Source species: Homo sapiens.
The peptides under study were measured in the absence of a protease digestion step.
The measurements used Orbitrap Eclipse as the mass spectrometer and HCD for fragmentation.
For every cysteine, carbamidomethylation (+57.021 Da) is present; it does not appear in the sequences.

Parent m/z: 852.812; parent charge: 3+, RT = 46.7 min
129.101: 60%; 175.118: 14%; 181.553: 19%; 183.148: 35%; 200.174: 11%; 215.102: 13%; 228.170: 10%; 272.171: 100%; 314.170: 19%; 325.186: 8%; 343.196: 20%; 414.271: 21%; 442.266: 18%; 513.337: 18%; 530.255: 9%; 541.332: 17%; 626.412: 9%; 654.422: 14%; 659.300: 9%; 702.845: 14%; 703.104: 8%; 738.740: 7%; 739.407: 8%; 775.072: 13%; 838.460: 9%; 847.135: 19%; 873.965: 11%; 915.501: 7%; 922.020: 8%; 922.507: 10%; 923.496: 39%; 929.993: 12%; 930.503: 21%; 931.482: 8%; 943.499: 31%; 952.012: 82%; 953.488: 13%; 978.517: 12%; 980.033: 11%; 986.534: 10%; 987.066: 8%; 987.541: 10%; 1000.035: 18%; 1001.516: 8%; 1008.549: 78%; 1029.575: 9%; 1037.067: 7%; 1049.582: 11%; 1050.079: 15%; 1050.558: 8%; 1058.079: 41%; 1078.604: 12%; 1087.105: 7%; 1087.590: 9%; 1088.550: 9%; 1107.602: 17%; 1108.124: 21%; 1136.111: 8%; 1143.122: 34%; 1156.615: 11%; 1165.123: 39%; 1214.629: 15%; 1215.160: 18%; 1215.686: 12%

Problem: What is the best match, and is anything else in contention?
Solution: KVDVVLGPIQLQTPPRREEEPR
Est. probability: 0.99

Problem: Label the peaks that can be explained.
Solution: 175.118 y1 | 272.171 y2 | 530.255 y4 | 659.300 y5 | 923.496 y15++ | 952.012 y16++ | 1008.549 y17++ | 1058.079 y18++ | 1107.602 y19++ | 1165.123 y20++ | 228.170 b2 | 343.196 b3 | 442.266 b4 | 541.332 b5 | 654.422 b6 | 1078.604 b19++ | 1143.122 b20++ | 953.488 y7-H2O | 1050.558 y8-H2O | 943.499 y16-NH3++ | 1000.035 y17-NH3++ | 1049.582 y18-NH3++ | 1156.615 y20-NH3++ | 325.186 b3-H2O | 200.174 a2 | 414.271 a4 | 513.337 a5 | 847.135 p-NH3+++ | 215.102 int(VD) | 314.170 int(VDV) | 1050.079 y18-NH3++ isotope

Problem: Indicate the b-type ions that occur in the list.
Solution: b2, b3, b4, b5, b6, b19 and b20.

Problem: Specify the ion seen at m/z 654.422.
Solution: m/z 654.422 is assigned as b6, that is, the first 6 residues (KVDVVL), charge 1+.

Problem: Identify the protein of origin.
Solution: Scavenger receptor cysteine-rich domain-containing protein DMBT1 (DMBT1, Q9UGM3), residues 2392 to 2413.

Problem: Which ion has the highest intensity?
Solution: The annotation at m/z 272.171 is y2, which stands for the last 2 residues (PR), charge 1+.